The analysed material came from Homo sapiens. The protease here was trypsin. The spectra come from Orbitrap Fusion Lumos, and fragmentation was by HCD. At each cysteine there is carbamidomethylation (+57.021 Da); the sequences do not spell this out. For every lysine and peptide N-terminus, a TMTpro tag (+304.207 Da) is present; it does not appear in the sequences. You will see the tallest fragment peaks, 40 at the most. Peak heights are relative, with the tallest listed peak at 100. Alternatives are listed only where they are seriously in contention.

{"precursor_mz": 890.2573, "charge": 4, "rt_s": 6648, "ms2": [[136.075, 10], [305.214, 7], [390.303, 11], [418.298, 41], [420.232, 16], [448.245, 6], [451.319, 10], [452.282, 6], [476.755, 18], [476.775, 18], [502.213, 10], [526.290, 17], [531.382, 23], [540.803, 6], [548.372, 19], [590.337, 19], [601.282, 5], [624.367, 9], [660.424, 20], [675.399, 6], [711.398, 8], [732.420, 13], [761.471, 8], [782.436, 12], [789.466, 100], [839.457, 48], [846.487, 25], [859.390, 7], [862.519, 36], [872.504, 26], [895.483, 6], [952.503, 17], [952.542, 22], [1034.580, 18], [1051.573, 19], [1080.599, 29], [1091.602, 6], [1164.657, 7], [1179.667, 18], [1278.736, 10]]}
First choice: AVAEGYGVIVLNPNENYIEVEKPK (strong, 90%)
Modified residues: only the fixed ones
Theoretical neutral mass: 3556.9963 Da
Precursor mass error: +1.1 ppm
Intensity explained: 19%
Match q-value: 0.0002
Species: Homo sapiens
Order taken from the database: A1-E4, V10-L11, P13-K22
Labelled peaks:
451.319	y1
548.372	y2
1034.580	y12^2
1091.602	y13^2
675.399	b4
732.420	b5
895.483	b6
952.503	b7
1051.573	b8
1164.657	b9
136.075	imm Y
305.214	cleaved tag